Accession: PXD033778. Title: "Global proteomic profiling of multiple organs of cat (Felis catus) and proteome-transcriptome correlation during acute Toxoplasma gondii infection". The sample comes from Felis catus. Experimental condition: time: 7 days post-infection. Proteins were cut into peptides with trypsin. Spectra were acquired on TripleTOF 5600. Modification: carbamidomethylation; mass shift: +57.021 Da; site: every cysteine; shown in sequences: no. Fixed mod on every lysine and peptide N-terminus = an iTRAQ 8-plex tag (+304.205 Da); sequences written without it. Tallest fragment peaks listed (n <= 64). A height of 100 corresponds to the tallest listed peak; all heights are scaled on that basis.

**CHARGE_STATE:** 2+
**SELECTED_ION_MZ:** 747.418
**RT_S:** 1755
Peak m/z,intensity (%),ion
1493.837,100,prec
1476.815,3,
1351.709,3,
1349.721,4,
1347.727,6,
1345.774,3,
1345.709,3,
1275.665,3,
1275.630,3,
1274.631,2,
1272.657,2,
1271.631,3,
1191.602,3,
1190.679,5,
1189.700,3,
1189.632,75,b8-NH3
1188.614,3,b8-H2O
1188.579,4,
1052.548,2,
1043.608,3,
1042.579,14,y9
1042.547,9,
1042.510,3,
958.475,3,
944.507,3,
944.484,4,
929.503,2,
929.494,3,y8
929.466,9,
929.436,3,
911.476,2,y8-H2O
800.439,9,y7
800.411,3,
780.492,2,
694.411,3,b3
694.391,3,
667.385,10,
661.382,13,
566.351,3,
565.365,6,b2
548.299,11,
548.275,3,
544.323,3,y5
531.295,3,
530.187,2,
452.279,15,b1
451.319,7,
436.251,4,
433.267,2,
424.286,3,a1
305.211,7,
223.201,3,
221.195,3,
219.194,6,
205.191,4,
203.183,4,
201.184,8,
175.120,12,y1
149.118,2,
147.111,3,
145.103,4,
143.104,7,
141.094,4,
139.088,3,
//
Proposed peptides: {"FLEQQNAALR": "very high"}
Elemental formula: C59[13C]7H108N19[15N]O19
Monoisotopic mass: 1492.8305 Da
Intensity explained: 53%
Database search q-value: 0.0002
Source protein: Peripherin (PRPH, A0ABI7ZKE3)
Protein positions: 168-177
Protein's organism: Felis catus
Order not fixed by the main ion series: N6-L9